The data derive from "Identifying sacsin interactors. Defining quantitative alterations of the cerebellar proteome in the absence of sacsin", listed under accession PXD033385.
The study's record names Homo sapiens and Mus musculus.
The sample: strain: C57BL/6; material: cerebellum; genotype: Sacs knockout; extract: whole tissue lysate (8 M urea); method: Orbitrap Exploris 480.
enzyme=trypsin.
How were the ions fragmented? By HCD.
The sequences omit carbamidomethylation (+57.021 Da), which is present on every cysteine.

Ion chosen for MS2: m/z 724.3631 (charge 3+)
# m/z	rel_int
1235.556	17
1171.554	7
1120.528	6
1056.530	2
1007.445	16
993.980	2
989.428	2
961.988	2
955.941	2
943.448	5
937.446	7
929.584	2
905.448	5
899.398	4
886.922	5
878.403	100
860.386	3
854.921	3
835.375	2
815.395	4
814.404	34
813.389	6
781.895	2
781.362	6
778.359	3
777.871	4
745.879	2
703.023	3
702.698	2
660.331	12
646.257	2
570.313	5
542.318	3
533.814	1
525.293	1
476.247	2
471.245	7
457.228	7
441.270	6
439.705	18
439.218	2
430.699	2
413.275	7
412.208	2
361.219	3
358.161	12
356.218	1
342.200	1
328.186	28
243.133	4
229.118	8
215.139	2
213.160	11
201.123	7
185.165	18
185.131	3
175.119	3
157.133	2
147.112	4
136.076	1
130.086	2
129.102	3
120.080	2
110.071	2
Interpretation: ALITFAGM[Oxidation]IPYRTSGDTNAR
Probability correct: 90%
Competing matches: none
Modifications: oxidation on M8 | Elemental formula: C94H151N27O30S | Calculated monoisotopic mass: 2170.0841 Da | Mass error: -7.6 ppm | Intensity explained: 32% | Bonds covered: 6 of 19 | Source protein: Nuclear pore complex protein Nup93 (Nup93, Q8BJ71) | Residues: 791-810 | Residues whose order the peaks leave open: A1-L2, G7-A19
Ion assignments:
y16-NH3++	878.40
y17++	937.45
y15++	813.39
y17-CH4SO++	905.45
y16++	886.92
y14++	777.87
b2	185.13
y16-CH4SO++	854.92
y1	175.12
a2	157.13
y18++	993.98
y18-CH4SO++	961.99
F immonium	120.08
Y immonium	136.08